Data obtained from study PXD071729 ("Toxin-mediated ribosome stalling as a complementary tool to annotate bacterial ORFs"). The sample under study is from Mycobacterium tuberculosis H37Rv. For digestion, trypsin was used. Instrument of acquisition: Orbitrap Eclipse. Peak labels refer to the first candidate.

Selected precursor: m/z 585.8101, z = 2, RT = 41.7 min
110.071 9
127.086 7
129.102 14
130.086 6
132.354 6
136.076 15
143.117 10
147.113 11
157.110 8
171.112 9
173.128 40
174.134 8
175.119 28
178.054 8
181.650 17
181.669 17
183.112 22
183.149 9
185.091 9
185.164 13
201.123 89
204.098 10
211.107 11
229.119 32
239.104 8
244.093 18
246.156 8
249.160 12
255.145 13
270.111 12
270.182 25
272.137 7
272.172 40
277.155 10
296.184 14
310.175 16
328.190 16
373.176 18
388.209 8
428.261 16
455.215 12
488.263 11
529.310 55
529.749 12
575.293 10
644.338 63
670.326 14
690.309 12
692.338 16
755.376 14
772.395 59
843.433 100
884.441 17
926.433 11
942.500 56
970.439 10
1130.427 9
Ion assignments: 143.117 = internal-VA-CO, 157.110 = y1-H2O, 171.112 = internal-VA, 175.119 = y1, 201.123 = a2, 211.107 = b2-H2O, 229.119 = b2, 244.093 = internal-QD, 255.145 = y2-NH3, 270.182 = internal-VVA, 272.172 = y2, 310.175 = b3-H2O, 328.190 = b3, 428.261 = y4, 529.310 = y5, 644.338 = y6, 755.376 = y7-NH3, 772.395 = y7, 843.433 = y8, 942.500 = y9
Proposed peptide: EVVAQDTGVPR
Reliability: 99%
Molecular formula: C49H83N15O18 | Calculated monoisotopic mass: 1169.6041 Da | Error: +1.4 ppm | Intensity explained: 60% | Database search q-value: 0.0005 | Protein: Serine/threonine-protein kinase PknG (pknG, P9WI73) | Neutral mass: 1169.606 Da | Stretches of unproven order: E1-V2, G8-V9